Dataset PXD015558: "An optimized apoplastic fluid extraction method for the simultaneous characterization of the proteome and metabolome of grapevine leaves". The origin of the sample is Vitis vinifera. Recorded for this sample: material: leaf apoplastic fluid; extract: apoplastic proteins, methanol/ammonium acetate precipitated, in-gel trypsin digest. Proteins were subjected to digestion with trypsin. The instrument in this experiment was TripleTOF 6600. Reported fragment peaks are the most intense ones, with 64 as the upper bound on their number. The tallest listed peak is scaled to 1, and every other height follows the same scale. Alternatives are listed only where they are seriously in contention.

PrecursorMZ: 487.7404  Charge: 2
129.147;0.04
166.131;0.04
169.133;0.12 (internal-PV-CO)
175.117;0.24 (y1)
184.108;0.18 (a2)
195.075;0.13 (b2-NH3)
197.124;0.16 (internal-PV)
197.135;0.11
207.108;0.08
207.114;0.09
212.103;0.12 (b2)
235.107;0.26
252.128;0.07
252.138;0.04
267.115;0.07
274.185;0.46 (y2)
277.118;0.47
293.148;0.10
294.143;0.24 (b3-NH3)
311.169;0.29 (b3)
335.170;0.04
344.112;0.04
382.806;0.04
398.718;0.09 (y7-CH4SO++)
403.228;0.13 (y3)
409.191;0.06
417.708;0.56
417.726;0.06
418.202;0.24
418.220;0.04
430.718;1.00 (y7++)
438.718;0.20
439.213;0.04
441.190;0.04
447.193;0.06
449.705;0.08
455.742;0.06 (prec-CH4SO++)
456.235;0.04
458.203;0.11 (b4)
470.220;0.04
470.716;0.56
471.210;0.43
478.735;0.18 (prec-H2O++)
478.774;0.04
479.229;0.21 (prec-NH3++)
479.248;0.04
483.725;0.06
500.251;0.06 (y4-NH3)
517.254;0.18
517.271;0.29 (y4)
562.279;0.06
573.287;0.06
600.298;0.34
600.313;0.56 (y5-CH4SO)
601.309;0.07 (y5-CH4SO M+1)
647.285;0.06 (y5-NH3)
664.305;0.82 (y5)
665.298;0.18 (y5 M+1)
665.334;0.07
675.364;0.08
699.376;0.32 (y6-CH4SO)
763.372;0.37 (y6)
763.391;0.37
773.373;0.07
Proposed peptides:
- NPVM[Oxidation]NEVR (confidence 99%)
Theoretical neutral mass: 973.4651 Da
Precursor mass error: +1.2 ppm
Matched intensity: 55%
Cleavages seen: 7 of 7
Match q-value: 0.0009
Neutral mass: 973.466 Da